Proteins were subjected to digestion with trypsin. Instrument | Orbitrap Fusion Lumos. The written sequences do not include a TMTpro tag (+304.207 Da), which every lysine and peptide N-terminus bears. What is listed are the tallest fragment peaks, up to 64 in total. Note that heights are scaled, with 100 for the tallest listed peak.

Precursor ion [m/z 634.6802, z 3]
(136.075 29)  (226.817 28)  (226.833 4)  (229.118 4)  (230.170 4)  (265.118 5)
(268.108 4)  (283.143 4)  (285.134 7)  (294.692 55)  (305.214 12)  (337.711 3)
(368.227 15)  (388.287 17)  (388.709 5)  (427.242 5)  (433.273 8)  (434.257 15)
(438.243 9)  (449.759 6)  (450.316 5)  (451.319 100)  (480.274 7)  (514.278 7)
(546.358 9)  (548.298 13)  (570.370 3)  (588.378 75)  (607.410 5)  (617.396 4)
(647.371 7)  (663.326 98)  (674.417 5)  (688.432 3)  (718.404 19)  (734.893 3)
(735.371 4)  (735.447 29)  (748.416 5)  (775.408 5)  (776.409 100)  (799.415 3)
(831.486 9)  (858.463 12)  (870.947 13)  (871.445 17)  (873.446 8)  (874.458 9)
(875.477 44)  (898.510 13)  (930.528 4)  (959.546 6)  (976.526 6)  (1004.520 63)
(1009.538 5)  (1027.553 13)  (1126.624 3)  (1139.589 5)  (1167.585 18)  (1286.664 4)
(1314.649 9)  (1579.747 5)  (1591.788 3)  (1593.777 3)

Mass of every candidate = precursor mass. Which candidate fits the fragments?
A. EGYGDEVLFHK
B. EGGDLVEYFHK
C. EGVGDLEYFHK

B = EGGDLVEYFHK. How many b and y ions does each candidate match? 9 for A, 19 for B and 16 for C.

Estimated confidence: high
Annotated peaks: y1 (451.319); b5 (776.409); b4 (663.326); y2 (588.378); b7 (1004.520); y2^2 (294.692); b6 (875.477); y3 (735.447); Imm-Y (136.075); b8 (1167.585); y3^2 (368.227); b1 (434.257); y4 (898.510); y5 (1027.553); b3 (548.298); whole tag (305.214); b9 (1314.649); internal FH (285.134); y5^2 (514.278); y4^2 (449.759); a7 (976.526); a5 (748.416); a8 (1139.589); y5-H2O (1009.538); a9 (1286.664); internal DL (229.118); y10^2 (734.893); y6 (1126.624); y2-H2O (570.370)